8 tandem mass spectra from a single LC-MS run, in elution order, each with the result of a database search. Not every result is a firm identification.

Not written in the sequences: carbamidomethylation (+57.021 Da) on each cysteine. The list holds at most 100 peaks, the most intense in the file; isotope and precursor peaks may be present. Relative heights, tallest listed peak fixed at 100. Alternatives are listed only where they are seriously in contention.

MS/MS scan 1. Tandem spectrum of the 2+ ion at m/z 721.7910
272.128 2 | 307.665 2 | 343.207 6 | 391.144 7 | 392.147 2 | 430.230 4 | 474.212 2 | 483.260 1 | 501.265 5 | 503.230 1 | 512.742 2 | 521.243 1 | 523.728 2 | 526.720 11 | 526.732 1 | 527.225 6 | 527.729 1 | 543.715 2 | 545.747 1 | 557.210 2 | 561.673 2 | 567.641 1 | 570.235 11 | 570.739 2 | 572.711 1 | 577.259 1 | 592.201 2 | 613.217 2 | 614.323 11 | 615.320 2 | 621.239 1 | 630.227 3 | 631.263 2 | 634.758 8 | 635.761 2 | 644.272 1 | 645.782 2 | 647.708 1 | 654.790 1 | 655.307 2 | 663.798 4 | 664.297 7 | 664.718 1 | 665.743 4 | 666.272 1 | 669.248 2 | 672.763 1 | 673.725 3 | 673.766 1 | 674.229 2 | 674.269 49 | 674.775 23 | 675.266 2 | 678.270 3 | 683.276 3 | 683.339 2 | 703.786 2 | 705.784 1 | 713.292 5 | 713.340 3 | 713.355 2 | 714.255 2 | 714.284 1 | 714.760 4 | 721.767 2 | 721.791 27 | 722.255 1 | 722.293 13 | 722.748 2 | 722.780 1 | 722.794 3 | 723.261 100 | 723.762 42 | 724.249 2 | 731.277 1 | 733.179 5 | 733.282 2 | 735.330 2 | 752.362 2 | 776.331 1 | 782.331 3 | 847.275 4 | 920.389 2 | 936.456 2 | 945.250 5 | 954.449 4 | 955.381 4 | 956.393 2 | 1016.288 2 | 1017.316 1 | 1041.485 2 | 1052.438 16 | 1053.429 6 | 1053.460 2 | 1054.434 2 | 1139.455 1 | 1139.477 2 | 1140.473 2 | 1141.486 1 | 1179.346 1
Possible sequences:
- SSESPSSS[+79.9663]PSSPAR - 0.85
- SSESPSS[+79.9663]SPSSPAR - 0.10
PTMs: phosphorylation on S8
Formula: C53H88N17O28P
Precursor error: -3.3 ppm
Species: Homo sapiens
Stretches of unproven order: S6-S8, P9-S11, P12-R14
Peak annotations, taking the likeliest candidate: 343.207 is y3, 614.323 is y6, 955.381 is y9, 1052.438 is y10, 526.720 is y10++, 1139.477 is y11, 570.235 is y11++, 634.758 is y12++, 678.270 is y13++, 391.144 is b4, 683.339 is y7-H3PO4, 954.449 is y10-H3PO4, 1041.485 is y11-H3PO4, 521.243 is y11-H3PO4++, 557.210 is b6-H2O, 731.277 is b8-H3PO4, 721.791 is precursor++, 392.147 is b4 13C, 527.225 is y10++ 13C, 527.729 is y10++ 13C2, 570.739 is y11++ 13C, 722.293 is precursor++ 13C, 722.794 is precursor++ 13C2, 956.393 is y9 13C, 1140.473 is y11 13C, 1141.486 is y11 13C2

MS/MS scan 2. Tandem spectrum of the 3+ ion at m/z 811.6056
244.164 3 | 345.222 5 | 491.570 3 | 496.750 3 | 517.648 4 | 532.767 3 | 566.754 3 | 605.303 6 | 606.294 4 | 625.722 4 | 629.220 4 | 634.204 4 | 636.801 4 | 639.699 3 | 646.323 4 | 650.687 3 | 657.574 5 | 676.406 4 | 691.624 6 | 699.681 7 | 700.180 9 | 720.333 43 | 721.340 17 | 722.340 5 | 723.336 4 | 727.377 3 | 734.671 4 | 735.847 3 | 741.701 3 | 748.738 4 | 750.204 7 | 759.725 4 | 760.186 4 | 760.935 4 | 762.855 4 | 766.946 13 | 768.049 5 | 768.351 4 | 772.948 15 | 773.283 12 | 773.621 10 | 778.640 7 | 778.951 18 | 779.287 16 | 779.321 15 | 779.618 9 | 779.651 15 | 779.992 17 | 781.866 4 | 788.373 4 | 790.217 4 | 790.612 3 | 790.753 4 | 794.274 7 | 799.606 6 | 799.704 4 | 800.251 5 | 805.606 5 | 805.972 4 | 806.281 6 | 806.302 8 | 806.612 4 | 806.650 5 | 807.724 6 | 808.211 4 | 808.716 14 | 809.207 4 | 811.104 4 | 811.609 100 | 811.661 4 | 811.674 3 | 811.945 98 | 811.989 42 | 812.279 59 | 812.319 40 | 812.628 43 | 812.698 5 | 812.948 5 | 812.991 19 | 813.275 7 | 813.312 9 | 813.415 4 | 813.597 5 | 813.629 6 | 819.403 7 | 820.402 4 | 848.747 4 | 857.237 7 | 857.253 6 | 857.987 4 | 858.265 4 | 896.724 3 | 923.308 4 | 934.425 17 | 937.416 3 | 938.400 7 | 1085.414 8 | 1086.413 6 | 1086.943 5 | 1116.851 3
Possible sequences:
- EEGRCS[+79.9663]SS[+79.9663]DDDTDVDMEGLR - 0.30
- EEGRCS[+79.9663]S[+79.9663]SDDDTDVDMEGLR - 0.30
- EEGRCSS[+79.9663]S[+79.9663]DDDTDVDMEGLR - 0.25
Species: Homo sapiens
Peak annotations, taking the likeliest candidate: 345.222 is y3, 605.303 is y5, 720.333 is y6, 819.403 is y7, 934.425 is y8, 699.681 is b11++, 750.204 is b12++, 807.724 is b13++, 857.253 is b14++, 566.754 is y10-H2O++, 650.687 is b11-H3PO4++, 741.701 is b12-NH3++, 848.747 is b14-NH3++, 778.951 is precursor-H3PO4+++, 805.606 is precursor-H2O+++, 811.609 is precursor+++, 700.180 is b11++ 13C, 721.340 is y6 13C, 722.340 is y6 13C2, 779.287 is precursor-H3PO4+++ 13C, 779.618 is precursor-H3PO4+++ 13C2, 811.945 is precursor+++ 13C, 812.279 is precursor+++ 13C2, 820.402 is y7 13C

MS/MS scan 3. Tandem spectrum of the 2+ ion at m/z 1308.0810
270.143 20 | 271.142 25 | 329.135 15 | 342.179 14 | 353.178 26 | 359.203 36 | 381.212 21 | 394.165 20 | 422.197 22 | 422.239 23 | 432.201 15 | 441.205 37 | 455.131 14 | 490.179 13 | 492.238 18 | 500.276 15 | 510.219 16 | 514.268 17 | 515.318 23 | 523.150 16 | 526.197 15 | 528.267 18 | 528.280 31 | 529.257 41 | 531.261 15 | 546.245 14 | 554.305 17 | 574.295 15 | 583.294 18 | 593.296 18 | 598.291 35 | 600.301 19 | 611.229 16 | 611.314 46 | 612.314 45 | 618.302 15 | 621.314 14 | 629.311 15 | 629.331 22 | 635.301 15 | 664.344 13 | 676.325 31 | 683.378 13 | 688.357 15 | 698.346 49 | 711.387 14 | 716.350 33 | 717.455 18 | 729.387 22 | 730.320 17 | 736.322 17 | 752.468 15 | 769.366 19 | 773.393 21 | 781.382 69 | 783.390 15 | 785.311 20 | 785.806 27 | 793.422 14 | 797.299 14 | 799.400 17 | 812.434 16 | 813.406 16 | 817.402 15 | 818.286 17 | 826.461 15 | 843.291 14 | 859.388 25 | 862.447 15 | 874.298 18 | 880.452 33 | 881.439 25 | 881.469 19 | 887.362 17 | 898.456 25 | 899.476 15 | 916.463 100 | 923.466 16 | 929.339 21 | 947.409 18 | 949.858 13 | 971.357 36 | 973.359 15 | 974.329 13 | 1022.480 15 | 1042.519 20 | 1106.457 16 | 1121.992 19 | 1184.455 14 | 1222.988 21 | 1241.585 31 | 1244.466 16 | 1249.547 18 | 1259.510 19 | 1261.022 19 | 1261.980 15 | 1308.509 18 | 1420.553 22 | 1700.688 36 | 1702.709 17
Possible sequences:
- AQAVASTSTVPSPSQTMPSCTS[+79.9663]PSR - 0.85
- something unlisted - 0.15
PTMs: phosphorylation on S22
Formula: C102H172N31O43PS2
Precursor error: +2.7 ppm
Species: Homo sapiens
Stretches of unproven order: A1-A3, V4-S6, P11-M17, S19-T21, P23-R25
Peak annotations: 359.203 is y3, 526.197 is y4, 874.298 is y7, 971.357 is y8, 271.142 is b3, 528.280 is b6, 629.331 is b7, 716.350 is b8, 817.402 is b9, 916.463 is b10, 342.179 is y3-NH3, 353.178 is b4-NH3, 611.314 is b7-H2O, 698.346 is b8-H2O, 799.400 is b9-H2O, 898.456 is b10-H2O, 500.276 is a6, 688.357 is a8, 381.212 is internal VPSP

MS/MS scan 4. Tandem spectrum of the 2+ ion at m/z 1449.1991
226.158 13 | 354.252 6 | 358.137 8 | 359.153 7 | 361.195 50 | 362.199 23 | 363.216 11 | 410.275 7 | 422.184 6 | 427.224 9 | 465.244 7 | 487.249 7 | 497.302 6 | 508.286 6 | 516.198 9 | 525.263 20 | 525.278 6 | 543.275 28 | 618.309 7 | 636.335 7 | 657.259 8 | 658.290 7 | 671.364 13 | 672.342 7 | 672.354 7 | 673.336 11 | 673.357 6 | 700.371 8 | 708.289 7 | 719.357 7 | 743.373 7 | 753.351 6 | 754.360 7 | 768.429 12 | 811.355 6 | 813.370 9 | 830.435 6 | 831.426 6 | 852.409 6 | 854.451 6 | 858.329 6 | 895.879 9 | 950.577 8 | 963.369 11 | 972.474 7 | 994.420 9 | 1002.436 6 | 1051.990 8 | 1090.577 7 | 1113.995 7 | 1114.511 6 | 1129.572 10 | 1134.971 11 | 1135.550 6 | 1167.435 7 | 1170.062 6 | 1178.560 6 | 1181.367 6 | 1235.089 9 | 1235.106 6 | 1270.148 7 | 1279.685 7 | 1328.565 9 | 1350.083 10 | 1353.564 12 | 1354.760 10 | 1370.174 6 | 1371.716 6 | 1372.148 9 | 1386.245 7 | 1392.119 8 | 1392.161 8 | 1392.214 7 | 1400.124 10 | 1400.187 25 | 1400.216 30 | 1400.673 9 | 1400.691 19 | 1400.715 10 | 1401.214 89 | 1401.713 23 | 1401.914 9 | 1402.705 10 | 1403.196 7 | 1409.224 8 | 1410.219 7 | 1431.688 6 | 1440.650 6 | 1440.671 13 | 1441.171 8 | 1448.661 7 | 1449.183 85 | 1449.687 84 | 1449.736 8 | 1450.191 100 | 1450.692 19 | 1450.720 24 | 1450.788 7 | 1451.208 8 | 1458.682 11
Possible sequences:
- SSSPALKPKPNPPS[+79.9663]PENTASSAPVDWR - 0.30
- SSSPALKPKPNPPSPENTASS[+79.9663]APVDWR - 0.30
- SSSPALKPKPNPPSPENTAS[+79.9663]SAPVDWR - 0.20
- SSSPALKPKPNPPSPENT[+79.9663]ASSAPVDWR - 0.10
Species: Homo sapiens
Peak annotations, taking the likeliest candidate: 361.195 is y2, 672.342 is y5, 743.373 is y6, 895.879 is y16++, 1113.995 is y20++, 359.153 is b4, 543.275 is b6, 671.364 is b7, 768.429 is b8, 813.370 is y7-NH3, 525.263 is b6-H2O, 1090.577 is b11-NH3, 1400.216 is precursor-H3PO4++, 1440.671 is precursor-NH3++, 1449.183 is precursor++, 410.275 is internal PALK, 362.199 is y2 13C, 1400.715 is precursor-H3PO4++ 13C, 1441.171 is precursor-NH3++ 13C, 1449.687 is precursor++ 13C, 1450.191 is precursor++ 13C2, 1450.692 is precursor++ 13C3

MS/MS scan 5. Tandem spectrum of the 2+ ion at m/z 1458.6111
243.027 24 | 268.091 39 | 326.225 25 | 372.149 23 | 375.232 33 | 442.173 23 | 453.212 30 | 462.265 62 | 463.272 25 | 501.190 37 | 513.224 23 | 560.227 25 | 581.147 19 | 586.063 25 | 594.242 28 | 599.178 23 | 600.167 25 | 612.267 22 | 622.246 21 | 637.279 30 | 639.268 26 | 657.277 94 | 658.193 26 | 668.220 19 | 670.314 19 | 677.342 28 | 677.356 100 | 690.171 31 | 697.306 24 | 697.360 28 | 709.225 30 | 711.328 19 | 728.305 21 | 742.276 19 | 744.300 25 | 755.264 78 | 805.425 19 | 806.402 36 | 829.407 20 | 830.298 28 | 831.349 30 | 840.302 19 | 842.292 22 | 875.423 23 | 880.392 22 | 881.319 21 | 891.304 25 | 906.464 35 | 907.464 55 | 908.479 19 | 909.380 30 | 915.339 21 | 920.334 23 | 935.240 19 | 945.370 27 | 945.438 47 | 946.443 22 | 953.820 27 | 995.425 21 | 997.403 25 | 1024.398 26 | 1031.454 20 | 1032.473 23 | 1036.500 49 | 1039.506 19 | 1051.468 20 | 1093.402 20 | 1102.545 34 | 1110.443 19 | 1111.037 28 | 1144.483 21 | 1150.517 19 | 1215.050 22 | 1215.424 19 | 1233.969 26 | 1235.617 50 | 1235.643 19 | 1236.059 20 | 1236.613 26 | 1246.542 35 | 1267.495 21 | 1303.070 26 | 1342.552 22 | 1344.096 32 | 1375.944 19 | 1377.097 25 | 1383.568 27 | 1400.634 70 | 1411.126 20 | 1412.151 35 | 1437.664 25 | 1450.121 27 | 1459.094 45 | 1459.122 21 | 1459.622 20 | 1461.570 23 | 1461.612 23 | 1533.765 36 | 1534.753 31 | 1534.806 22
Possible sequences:
- S[+79.9663]QSSEGVSSLSSS[+79.9663]PSNSLETQSQSLSR - 0.65
- S[+79.9663]QSSEGVSSLSS[+79.9663]SPSNSLETQSQSLSR - 0.10
- S[+79.9663]QSSEGVSSLS[+79.9663]SSPSNSLETQSQSLSR - 0.05
- something unlisted - 0.20
Species: Homo sapiens
Peak annotations, taking the likeliest candidate: 375.232 is y3, 462.265 is y4, 677.356 is y6, 805.425 is y7, 906.464 is y8, 1235.617 is y11, 1533.765 is y14, 599.178 is b5, 755.264 is b7, 842.292 is b8, 1150.517 is y22-H2O++, 1215.050 is y23-H2O++, 372.149 is b4-H3PO4, 501.190 is b5-H3PO4, 657.277 is b7-H3PO4, 831.349 is b9-H3PO4, 1024.398 is b10-H2O, 1031.454 is b11-H3PO4, 1450.121 is precursor-NH3++, 463.272 is y4 13C, 1236.613 is y11 13C

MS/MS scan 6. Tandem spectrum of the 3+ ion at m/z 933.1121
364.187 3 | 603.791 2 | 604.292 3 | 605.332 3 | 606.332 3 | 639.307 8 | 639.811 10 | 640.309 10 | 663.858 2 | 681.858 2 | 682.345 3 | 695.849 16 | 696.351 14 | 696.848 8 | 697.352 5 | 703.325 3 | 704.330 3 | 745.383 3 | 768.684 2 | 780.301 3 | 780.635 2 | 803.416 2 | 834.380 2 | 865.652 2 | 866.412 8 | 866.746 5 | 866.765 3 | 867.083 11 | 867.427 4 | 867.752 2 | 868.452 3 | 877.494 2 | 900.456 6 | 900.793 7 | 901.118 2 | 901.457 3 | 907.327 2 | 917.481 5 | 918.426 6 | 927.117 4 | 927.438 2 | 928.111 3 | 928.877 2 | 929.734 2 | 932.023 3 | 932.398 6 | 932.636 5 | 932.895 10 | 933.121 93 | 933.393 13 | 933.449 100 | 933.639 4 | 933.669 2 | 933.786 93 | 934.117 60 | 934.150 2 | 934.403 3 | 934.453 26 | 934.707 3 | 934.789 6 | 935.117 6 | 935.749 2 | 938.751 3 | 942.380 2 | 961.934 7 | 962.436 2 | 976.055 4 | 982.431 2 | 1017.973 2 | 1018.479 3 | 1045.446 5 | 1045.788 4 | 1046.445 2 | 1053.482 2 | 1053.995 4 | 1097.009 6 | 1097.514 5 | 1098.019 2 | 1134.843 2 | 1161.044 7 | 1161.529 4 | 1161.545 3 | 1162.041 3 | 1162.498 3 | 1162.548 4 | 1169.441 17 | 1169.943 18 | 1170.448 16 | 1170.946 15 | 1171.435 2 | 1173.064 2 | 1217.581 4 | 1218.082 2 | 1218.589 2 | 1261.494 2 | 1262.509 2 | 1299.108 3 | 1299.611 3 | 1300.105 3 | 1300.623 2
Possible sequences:
- TVYLQSALSSSTS[+79.9663]AEKFPSPHPSPAK - 0.35
- TVYLQSALSSS[+79.9663]TSAEKFPSPHPSPAK - 0.20
- TVYLQSALSSST[+79.9663]SAEKFPSPHPSPAK - 0.10
- TVYLQSALS[+79.9663]SSTSAEKFPSPHPSPAK - 0.05
- something unlisted - 0.30
Peak annotations, taking the likeliest candidate: 917.481 is y9, 1017.973 is y19++, 1053.482 is y20++, 1097.009 is y21++, 1161.044 is y22++, 1217.581 is y23++, 1299.108 is y24++, 866.412 is y24+++, 364.187 is b3, 605.332 is b5, 803.416 is y8-NH3, 745.383 is b7-H2O, 900.456 is precursor-H3PO4+++, 927.117 is precursor-H2O+++, 927.438 is precursor-NH3+++, 933.121 is precursor+++, 866.746 is y24+++ 13C, 867.083 is y24+++ 13C2, 900.793 is precursor-H3PO4+++ 13C, 933.449 is precursor+++ 13C, 933.786 is precursor+++ 13C2, 934.117 is precursor+++ 13C3, 1018.479 is y19++ 13C, 1097.514 is y21++ 13C, 1098.019 is y21++ 13C2, 1161.545 is y22++ 13C, 1162.041 is y22++ 13C2, 1162.548 is y22++ 13C3, 1218.082 is y23++ 13C, 1218.589 is y23++ 13C2, 1299.611 is y24++ 13C, 1300.105 is y24++ 13C2

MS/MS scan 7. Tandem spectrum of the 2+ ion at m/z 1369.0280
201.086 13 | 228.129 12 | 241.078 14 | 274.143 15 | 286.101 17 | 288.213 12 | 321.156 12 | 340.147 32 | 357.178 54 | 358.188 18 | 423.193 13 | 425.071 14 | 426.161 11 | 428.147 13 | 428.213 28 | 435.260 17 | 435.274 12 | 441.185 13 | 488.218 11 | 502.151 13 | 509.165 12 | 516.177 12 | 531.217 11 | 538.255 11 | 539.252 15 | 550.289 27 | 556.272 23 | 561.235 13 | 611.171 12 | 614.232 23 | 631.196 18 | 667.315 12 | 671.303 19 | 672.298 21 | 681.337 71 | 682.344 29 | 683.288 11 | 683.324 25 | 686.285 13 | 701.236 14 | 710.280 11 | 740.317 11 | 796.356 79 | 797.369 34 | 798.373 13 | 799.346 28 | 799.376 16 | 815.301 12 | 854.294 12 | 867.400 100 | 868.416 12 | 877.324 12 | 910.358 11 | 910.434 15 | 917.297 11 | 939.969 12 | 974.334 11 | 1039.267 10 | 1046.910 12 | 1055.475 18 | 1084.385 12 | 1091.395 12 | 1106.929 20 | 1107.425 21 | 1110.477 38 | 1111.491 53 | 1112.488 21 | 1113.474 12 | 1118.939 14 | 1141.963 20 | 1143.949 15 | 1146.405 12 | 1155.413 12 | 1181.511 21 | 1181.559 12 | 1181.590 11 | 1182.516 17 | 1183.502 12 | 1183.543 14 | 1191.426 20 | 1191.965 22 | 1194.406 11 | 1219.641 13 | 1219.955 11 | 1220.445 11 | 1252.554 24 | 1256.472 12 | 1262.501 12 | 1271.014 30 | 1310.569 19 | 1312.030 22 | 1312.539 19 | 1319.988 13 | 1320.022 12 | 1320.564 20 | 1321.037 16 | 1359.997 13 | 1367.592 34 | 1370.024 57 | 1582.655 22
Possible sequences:
- VQEAQDS[+79.9663]DSDSEGGAAGGEADMDFLR - 0.60
- VQEAQDSDS[+79.9663]DSEGGAAGGEADMDFLR - 0.30
- VQEAQDSDSDS[+79.9663]EGGAAGGEADMDFLR - 0.10
Species: Homo sapiens
Peak annotations, taking the likeliest candidate: 435.274 is y3, 550.289 is y4, 681.337 is y5, 796.356 is y6, 867.400 is y7, 1110.477 is y10, 1181.511 is y11, 1252.554 is y12, 1582.655 is y16, 1091.395 is y21++, 1155.413 is y22++, 228.129 is b2, 357.178 is b3, 428.213 is b4, 556.272 is b5, 671.303 is b6, 1146.405 is y22-H2O++, 1141.963 is y23-H3PO4++, 340.147 is b3-NH3, 538.255 is b5-H2O, 539.252 is b5-NH3, 740.317 is b7-H3PO4, 1320.022 is precursor-H3PO4++, 1359.997 is precursor-H2O++, 509.165 is internal DMDF, 682.344 is y5 13C, 1182.516 is y11 13C

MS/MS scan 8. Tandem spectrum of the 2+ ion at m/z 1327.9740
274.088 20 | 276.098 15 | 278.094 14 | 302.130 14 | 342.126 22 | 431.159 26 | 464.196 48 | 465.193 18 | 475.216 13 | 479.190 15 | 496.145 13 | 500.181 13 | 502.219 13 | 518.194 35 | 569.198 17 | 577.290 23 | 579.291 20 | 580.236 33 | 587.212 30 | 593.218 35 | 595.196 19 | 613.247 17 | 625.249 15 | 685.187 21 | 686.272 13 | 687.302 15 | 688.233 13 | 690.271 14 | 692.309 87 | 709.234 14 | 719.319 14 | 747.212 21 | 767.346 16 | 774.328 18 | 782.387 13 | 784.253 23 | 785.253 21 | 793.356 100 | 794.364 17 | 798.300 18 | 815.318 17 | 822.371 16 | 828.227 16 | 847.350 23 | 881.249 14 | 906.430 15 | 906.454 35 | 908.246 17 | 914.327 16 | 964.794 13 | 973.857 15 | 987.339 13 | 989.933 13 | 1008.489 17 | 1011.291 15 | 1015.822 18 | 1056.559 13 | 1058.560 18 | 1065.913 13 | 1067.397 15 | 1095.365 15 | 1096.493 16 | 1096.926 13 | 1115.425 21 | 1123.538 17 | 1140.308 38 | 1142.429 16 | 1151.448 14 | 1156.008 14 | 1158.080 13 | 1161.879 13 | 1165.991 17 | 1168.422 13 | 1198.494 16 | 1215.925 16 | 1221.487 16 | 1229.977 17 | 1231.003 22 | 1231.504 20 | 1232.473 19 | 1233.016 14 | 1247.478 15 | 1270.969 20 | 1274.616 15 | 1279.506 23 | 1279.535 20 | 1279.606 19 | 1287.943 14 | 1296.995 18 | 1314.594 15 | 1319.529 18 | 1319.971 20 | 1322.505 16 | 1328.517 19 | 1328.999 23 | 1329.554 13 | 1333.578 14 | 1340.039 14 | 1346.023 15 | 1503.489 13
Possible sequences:
- VDSM[+15.9949]S[+79.9663]S[+79.9663]VEEDDYDTLTDIDSDK - 0.50
- VDS[+79.9663]M[+15.9949]SS[+79.9663]VEEDDYDTLTDIDSDK - 0.25
- VDSM[+15.9949]S[+79.9663]SVEEDDY[+79.9663]DTLTDIDSDK - 0.05
- VDS[+79.9663]M[+15.9949]S[+79.9663]SVEEDDYDTLTDIDSDK - 0.05
- something unlisted - 0.15
Species: Homo sapiens
Peak annotations, taking the likeliest candidate: 464.196 is y4, 577.290 is y5, 692.309 is y6, 793.356 is y7, 906.430 is y8, 302.130 is b3, 1011.291 is b8, 1140.308 is b9, 1095.365 is y18-NH3++, 1168.422 is y19-H2O++, 431.159 is b4-H2O, 518.194 is b5-H3PO4, 685.187 is b6-H3PO4, 784.253 is b7-H3PO4, 785.253 is b7-H3PO4 13C, 794.364 is y7 13C

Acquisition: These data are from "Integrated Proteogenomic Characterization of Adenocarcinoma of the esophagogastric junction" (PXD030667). Origin (species): Homo sapiens. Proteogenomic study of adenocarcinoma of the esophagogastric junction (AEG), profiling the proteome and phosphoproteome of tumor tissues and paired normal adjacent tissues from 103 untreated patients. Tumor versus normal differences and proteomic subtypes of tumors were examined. Proteolysis: trypsin. Instrument: autoflex.